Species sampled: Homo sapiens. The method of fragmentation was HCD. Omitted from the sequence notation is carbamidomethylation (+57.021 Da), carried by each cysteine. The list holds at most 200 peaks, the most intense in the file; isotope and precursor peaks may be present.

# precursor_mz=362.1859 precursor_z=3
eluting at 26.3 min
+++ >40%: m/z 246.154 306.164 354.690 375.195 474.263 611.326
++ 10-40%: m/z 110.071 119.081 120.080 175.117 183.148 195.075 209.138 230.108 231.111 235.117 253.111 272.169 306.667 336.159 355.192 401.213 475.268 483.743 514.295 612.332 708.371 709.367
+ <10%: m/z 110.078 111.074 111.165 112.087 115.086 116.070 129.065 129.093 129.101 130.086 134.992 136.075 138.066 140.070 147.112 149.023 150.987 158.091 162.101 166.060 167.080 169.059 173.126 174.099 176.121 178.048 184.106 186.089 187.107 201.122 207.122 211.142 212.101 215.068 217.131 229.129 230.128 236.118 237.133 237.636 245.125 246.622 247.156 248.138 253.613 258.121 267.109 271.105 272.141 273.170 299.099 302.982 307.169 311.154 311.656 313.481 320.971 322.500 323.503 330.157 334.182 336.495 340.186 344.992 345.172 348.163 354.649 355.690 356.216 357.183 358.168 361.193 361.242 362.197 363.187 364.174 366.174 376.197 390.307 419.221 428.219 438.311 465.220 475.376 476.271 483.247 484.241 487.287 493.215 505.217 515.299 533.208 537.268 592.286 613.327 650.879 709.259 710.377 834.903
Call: TQFPHVEAR (prob. 0.99)
Modifications: none
Chemical formula: C48H73N15O14
Precursor mass error: -9.5 ppm
Intensity explained: 64%
Protein: Testis-expressed protein 13A (TEX13A, Q9BXU3)
Protein positions: 223-231
Organism: Homo sapiens
Neutral mass: 1083.536 Da
Residues the ladder does not order: T1-Q2
Fragment annotation: 306.16 [y5++] | 474.26 [y4] | 246.15 [y2] | 354.69 [y6++] | 611.33 [y5] | 375.20 [y3] | 110.07 [immonium H] | 306.67 [y5++ M+1] | 708.37 [y6] | 235.12 [int PH] | 175.12 [y1] | 120.08 [immonium F] | 355.19 [y6++ M+1] | 483.74 [y8-NH3++] | 209.14 [int HV-CO] | 475.27 [y4 M+1] | 612.33 [y5 M+1] | 237.13 [int HV] | 207.12 [int PH-CO] | 484.24 [y8-NH3++ M+1] | 158.09 [y1-NH3] | 217.13 [int FP-CO] | 212.10 [b2-H2O] | 247.16 [y2 M+1] | 357.18 [y3-H2O] | 376.20 [y3 M+1] | 348.16 [int HVE-H2O] | 355.69 [y6++ M+2] | 366.17 [int HVE] | 245.13 [int FP] | 307.17 [y5++ M+2] | 229.13 [y2-NH3] | 419.22 [y7-H2O++] | 483.25 [y8-H2O++] | 476.27 [y4 M+2] | 428.22 [y7++] | 358.17 [y3-NH3] | 176.12 [y1 M+1] | 334.18 [int PHV] | 236.12 [int PH M+1] | 111.07 [immonium H M+1] | 112.09 [immonium R-NH3]